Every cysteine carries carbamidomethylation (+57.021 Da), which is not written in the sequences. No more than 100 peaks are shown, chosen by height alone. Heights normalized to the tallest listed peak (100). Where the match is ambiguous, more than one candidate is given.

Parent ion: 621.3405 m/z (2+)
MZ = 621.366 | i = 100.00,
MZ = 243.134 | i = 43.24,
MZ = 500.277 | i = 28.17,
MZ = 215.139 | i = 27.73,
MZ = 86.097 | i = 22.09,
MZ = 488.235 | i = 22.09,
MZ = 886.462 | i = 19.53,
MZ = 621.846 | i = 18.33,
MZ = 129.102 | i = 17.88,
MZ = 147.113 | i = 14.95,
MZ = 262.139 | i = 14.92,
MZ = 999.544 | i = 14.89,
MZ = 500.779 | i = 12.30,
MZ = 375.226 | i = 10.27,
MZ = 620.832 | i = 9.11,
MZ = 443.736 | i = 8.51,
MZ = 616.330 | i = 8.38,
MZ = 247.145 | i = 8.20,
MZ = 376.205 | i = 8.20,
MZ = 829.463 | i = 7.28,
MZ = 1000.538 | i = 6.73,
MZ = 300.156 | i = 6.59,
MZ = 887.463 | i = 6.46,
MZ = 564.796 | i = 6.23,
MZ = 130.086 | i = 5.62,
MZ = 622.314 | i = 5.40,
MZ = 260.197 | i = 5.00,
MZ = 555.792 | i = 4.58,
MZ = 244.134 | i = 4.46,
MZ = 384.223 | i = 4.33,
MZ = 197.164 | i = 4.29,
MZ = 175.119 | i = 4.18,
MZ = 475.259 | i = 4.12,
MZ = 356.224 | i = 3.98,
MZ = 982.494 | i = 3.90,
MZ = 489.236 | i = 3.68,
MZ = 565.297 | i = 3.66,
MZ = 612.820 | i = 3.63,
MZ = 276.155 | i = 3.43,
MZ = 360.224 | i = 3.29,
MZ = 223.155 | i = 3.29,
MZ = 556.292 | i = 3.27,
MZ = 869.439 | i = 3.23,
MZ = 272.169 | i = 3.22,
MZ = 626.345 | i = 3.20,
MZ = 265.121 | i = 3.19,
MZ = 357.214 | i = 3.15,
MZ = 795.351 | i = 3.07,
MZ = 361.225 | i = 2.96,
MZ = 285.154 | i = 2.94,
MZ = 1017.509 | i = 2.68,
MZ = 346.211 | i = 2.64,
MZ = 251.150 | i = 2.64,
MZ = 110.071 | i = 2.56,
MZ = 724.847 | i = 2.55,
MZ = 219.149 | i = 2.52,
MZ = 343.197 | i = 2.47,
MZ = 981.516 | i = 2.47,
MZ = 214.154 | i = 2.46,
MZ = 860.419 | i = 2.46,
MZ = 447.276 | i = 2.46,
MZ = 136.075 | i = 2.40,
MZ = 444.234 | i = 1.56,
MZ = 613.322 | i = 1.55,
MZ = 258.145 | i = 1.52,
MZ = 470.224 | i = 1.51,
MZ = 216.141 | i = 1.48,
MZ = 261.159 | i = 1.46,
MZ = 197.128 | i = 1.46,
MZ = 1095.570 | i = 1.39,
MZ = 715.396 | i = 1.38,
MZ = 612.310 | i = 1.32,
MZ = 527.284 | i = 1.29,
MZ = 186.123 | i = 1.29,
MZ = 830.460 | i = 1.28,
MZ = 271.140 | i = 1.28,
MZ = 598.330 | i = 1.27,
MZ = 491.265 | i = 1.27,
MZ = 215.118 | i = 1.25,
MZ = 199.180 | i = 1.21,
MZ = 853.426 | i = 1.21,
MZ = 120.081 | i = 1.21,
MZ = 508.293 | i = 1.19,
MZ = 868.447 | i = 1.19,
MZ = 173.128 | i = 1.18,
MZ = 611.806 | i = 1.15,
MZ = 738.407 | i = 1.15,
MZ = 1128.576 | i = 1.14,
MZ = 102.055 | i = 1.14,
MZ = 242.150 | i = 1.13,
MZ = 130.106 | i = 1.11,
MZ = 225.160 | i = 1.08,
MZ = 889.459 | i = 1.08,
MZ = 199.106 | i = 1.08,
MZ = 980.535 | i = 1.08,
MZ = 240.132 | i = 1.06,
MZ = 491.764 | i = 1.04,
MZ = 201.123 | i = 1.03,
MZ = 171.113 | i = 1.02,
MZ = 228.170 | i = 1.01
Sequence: LEIGNVKPEDK
P(correct): 0.99
Chemical formula: C54H92N14O19 | Matched intensity: 55% | Cleavages seen: 8 of 10 | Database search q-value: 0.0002 | Precursor neutral mass: 1240.666 Da
Fragment annotation:
y1+ 147.113
y2+ 262.139
y4+ 488.235
y5+ 616.330
y6+ 715.396
y8+ 886.462
y8++ 443.736
y9+ 999.544
y9++ 500.277
y10+ 1128.576
y10++ 564.796
b2+ 243.134
b3+ 356.224
b5+ 527.284
b6+ 626.345
b9+ 980.535
b10+ 1095.570
y1-H2O+ 129.102
y1-NH3+ 130.086
y2-H2O+ 244.134
y4-H2O+ 470.224
y5-H2O+ 598.330
y5-NH3++ 300.156
y8-H2O+ 868.447
y8-NH3+ 869.439
y9-H2O++ 491.265
y10-H2O++ 555.792
a2+ 215.139
prec-NH3++ 612.820
int IG 171.113
int VK 228.170
int GNV 271.140
int IGN 285.154
int IGNV 384.223
imm(L/I) 86.097
imm(E) 102.055
y1-H2O+ isotope 130.106
a2+ isotope 216.141
y8++ isotope 444.234
y4+ isotope 489.236
y9-H2O++ isotope 491.764
y9++ isotope 500.779
y10-H2O++ isotope 556.292
y10++ isotope 565.297
prec-NH3++ isotope 613.322
y8+ isotope 887.463

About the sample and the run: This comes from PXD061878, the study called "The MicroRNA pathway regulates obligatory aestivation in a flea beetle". This one is from Psylliodes chrysocephalus. Sample conditions: material: whole body, adult females (pool of 4). Digestion protease: trypsin. How were the spectra acquired? On Q Exactive, using HCD.